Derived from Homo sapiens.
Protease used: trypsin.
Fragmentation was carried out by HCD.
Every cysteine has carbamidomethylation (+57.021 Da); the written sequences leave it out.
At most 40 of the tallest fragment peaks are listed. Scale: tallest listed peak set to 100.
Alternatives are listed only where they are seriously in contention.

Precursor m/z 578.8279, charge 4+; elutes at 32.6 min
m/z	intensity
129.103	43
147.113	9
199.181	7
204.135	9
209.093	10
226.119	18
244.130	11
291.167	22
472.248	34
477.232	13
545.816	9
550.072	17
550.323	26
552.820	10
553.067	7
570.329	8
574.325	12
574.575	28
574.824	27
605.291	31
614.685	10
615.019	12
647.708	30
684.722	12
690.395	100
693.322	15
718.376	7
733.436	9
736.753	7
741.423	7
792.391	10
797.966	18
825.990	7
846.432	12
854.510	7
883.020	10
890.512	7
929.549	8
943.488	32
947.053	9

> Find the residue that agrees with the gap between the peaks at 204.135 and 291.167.
The separation is 87.032, consistent with serine (S) at residue mass 87.032.

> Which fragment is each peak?
690.40 [y19 3+], 129.10 [y1-H2O], 605.29 [y7], 647.71 [y18 3+], 574.58 [precursor-NH3 4+], 574.82 [precursor-NH3 4+ isotope], 550.32 [y20 4+ isotope], 291.17 [y3], 797.97 [b13 2+], 226.12 [b2-H2O], 550.07 [y20 4+], 477.23 [y5], 615.02 [y17 3+ isotope], 574.33 [precursor-H2O 4+], 244.13 [b2], 883.02 [b15 2+], 614.69 [y17 3+], 204.14 [y2], 947.05 [b17 2+], 147.11 [y1], 741.42 [b12 2+], 718.38 [y8], 854.51 [b14 2+]

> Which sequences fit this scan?
1) DKQVYRATHRLLLLGAGESGK | 99%